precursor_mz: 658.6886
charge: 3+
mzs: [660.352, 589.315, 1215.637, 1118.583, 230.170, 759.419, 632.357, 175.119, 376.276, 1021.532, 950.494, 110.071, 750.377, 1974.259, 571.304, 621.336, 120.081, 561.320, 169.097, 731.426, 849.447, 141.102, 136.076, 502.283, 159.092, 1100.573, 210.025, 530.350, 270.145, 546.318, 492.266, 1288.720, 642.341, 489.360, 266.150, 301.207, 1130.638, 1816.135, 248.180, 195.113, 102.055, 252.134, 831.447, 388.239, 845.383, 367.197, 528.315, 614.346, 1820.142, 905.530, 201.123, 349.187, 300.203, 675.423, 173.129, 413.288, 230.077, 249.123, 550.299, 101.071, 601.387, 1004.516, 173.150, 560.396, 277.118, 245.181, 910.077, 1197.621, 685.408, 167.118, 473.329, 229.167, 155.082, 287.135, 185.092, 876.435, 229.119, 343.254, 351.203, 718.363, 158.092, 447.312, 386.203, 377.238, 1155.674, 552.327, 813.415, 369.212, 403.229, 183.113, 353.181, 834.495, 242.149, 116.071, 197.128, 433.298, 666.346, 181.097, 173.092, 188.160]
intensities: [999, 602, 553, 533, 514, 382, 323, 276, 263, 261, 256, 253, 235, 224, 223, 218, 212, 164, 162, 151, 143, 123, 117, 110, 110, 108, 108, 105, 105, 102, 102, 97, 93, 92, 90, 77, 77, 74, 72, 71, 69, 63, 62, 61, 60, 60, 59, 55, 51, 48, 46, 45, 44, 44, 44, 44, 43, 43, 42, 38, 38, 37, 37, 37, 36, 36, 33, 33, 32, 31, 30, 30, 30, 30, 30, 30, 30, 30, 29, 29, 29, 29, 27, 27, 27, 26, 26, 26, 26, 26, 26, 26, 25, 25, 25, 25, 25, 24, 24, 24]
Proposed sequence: [+229.1629]-ASNSAVPPATVEAFVER
Probability correct: 99%
Modifications: a TMT 6/10/11-plex tag on the N-terminus
Elemental formula: C84[13C]4H141N22[15N]O28
Intensity explained: 70%
Protein match: Calcium-activated chloride channel regulator 2 (CLCA2, Q9UQC9)
Location: 597-613
Neutral mass: 1973.044 Da
Peaks accounted for:
mz,ion
175.119,y1
403.229,y3
550.299,y4
621.336,y5
750.377,y6
849.447,y7
950.494,y8
1021.532,y9
1118.583,y10
1215.637,y11
301.207,b1
388.239,b2
502.283,b3
589.315,b4
660.352,b5
759.419,b6
158.092,y1-NH3
287.135,y2-NH3
386.203,y3-NH3
1100.573,y10-H2O
1197.621,y11-H2O
571.304,b4-H2O
642.341,b5-H2O
561.320,a4
632.357,a5
731.426,a6
141.102,internal PA-CO
155.082,internal AT-H2O
167.118,internal PP-CO
169.097,internal PA
173.092,internal AT
173.129,internal TV-CO
183.113,internal TV-H2O
195.113,internal PP
197.128,internal VP
201.123,internal TV
229.119,internal VE
252.134,internal PAT-H2O
266.150,internal PPA
270.145,internal PAT
367.197,internal PPAT
369.212,internal PATV
102.055,Imm-E
120.081,Imm-F
230.170,intact tag

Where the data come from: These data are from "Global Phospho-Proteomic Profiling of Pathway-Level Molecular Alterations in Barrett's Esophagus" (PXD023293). The sample analysed here came from Homo sapiens. Sample details: material: esophageal biopsy; multiplexed: Barrett's esophagus, paired adjacent normal and non-Barrett's control biopsies. Peptides were produced with trypsin as the protease. Data acquired on Q Exactive HF-X. Multiply charged fragments may be listed at their singly charged m/z, since the data were charge-deconvoluted.